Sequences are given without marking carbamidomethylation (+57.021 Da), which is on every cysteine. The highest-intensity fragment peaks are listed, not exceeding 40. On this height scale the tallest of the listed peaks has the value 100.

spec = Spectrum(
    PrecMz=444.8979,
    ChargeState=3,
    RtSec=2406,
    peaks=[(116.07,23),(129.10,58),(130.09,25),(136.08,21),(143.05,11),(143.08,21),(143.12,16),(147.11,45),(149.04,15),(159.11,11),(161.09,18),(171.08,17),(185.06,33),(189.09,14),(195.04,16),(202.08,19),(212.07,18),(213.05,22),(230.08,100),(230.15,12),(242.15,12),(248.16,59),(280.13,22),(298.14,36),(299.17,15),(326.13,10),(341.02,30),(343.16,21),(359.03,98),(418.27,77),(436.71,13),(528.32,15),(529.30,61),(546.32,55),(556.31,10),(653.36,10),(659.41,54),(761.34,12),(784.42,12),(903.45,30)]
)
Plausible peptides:
  STAAVSYTNYKK: 0.90
Modifications: none | Calculated monoisotopic mass: 1331.6721 Da | Error: -0.2 ppm | Share of listed intensity explained: 20% | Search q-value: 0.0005 | Source protein: Disks large-associated protein 2 (Dlgap2, Q8BJ42) | Residues: 604-615 | Measured neutral mass: 1331.672 Da
Fragment matches: 129.10 y1-18, 130.09 y1-17, 136.08 immonium Y, 147.11 y1, 161.09 a2, 171.08 b2-18, 189.09 b2, 653.36 y5, 903.45 y7

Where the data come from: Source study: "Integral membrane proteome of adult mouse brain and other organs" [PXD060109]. Taxon: Mus musculus. Sample details: genotype: wild type; material: forebrain; extract: integral membrane fraction (carbonate-extracted); time: adult. Enzymatic digestion was performed using trypsin.